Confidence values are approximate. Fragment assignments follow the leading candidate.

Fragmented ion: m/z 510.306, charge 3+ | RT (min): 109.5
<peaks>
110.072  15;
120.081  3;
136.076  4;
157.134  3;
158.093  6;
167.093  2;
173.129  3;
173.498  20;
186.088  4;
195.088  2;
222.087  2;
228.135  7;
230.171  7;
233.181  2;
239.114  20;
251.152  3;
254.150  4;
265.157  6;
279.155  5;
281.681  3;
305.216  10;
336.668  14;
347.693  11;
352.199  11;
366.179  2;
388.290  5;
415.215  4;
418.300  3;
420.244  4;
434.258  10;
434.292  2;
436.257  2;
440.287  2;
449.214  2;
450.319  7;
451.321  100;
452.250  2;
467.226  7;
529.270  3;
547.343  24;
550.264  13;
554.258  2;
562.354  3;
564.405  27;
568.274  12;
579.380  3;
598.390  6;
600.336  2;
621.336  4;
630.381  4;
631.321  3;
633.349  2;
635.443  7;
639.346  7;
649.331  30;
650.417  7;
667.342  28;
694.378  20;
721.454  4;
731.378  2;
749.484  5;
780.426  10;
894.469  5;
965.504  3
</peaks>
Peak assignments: y1 +K[+304.2071] 451.321, y2 +L 564.405, y3 +A 635.443, y4 +N 749.484, b2 +TH 239.114, b3 +I 352.199, b4 +D 467.226, b5 +T 568.274, b6 +V 667.342, b7 +I 780.426, b8 +N 894.469, b9 +A 965.504, y1-NH3 434.292, b4-H2O 449.214, b5-H2O 550.264, b6-H2O 649.331, a6 639.346, NA-CO internal 158.093, NA internal 186.088, IN internal 228.135, HI internal 251.152, HID internal 366.179, immonium H 110.072, whole tag 305.216
Peptide candidates:
* THIDTVINALK[+304.2071] (high)
Explained intensity: 60%
Backbone bonds with an ion: 9 of 10
Protein: AP-2 complex subunit alpha-1 (Ap2a1, P17426)
Organism: Mus musculus
Observed mass: 1527.896 Da

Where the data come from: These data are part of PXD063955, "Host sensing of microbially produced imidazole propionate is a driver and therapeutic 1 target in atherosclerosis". Derived from Mus musculus. Cleavage enzyme: trypsin. Instrument: Orbitrap Fusion, HCD.